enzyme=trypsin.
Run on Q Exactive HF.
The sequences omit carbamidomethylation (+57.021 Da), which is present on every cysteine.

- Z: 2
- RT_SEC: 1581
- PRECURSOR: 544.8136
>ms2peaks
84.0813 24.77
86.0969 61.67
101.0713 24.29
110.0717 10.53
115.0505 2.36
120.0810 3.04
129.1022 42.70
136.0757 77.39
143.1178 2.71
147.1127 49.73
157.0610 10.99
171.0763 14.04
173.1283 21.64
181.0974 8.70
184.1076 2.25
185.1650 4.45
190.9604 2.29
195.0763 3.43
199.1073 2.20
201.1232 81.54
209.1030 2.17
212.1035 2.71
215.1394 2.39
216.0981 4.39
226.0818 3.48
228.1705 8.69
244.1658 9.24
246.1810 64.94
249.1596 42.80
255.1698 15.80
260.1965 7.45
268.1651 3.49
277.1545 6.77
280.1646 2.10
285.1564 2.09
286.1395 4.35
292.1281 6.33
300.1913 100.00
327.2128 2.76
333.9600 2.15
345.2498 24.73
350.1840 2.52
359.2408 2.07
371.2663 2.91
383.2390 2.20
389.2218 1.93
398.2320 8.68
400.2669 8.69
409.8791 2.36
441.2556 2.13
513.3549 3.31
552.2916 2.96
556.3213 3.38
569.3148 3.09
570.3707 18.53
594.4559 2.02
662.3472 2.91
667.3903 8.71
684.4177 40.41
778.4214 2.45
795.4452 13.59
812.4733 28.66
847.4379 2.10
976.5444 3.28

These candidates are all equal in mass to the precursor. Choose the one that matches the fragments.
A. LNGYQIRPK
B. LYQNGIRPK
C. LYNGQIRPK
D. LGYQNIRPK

Candidate B, LYQNGIRPK. Matched b and y ions: 5 for A, 8 for B, 6 for C and 4 for D.

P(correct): 0.99
Ions assigned:
136.0757 imm. Y
86.0969 imm. L/I
147.1127 y1+
249.1596 a2+
129.1022 y1-H2O+
684.4177 y6+
812.4733 y7+
84.0813 imm. K-NH3
101.0713 imm. Q
570.3707 y5+
795.4452 y7-NH3+
244.1658 y2+
667.3903 y6-NH3+
400.2669 y3+
277.1545 b2+
292.1281 int(YQ)
513.3549 y4+
327.2128 int(GIR)
383.2390 y3-NH3+
441.2556 int(NGIR)
285.1564 int(NGI)